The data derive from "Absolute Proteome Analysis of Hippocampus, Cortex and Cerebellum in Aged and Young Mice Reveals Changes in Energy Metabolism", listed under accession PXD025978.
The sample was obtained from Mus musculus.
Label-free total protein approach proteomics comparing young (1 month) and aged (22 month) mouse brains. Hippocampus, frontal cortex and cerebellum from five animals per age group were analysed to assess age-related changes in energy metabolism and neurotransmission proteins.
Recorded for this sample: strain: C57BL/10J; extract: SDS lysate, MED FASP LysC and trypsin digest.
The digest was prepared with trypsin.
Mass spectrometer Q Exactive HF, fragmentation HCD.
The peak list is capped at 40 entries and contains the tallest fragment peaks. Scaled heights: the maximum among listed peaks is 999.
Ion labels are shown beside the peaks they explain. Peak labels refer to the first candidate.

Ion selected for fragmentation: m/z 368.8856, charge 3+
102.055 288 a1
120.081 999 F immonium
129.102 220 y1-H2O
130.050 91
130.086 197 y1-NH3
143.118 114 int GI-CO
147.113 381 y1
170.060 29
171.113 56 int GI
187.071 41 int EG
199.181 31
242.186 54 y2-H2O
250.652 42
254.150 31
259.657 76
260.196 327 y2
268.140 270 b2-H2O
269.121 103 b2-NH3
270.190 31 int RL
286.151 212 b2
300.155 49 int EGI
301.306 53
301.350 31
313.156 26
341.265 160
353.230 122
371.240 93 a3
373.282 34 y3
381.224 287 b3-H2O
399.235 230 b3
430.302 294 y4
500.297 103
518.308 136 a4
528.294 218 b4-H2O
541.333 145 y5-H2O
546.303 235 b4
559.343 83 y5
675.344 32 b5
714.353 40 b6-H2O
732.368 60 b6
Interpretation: ERLFEGIIK [99%]
Mods: none
Monoisotopic mass: 1103.6339 Da
Error: +1.0 ppm
Matched intensity: 87%
Backbone bonds with an ion: 7 of 8
Organism: Mus musculus
Precursor neutral mass: 1103.635 Da